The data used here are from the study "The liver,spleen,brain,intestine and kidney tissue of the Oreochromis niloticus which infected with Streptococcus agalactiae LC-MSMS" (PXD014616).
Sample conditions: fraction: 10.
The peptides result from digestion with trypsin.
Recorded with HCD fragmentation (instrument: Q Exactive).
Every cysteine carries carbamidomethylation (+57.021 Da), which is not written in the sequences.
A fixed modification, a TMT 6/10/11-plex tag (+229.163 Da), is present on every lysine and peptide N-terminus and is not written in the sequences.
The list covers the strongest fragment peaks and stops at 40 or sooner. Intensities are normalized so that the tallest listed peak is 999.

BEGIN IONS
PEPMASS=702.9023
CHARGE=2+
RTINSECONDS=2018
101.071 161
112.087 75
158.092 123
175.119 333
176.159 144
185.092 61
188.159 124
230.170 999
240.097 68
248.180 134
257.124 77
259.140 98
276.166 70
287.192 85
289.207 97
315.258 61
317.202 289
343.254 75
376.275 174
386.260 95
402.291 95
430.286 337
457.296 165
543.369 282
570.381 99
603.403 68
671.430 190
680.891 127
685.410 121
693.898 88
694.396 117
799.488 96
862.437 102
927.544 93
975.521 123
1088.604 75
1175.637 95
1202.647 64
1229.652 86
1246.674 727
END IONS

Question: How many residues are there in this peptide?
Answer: Its length is 10 residues.

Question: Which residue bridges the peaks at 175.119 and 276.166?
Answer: The two peaks differ by 101.047; this matches threonine (T), residue mass 101.048.

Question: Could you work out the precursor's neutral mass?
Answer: 1403.790 Da, which is the difference m/z − 1.00728 multiplied by 2.

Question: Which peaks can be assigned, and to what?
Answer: 175.12 [y1 +R], 276.17 [y2 +T], 862.44 [y7], 975.52 [y8 +L], 1088.60 [y9 +L], 317.20 [b1 +S], 430.29 [b2 +L], 543.37 [b3 +L], 671.43 [b4 +Q], 799.49 [b5 +Q], 927.54 [b6 +Q], 158.09 [y1-NH3], 259.14 [y2-NH3], 289.21 [a1], 402.29 [a2], 693.90 [p-H2O++], 694.40 [p-NH3++], 257.12 [int(QQ)], 101.07 [imm. Q], 112.09 [imm. R-NH3], 230.17 [cleaved tag]

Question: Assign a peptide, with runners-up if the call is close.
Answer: SLLQQQTTTR [near certain, 99%]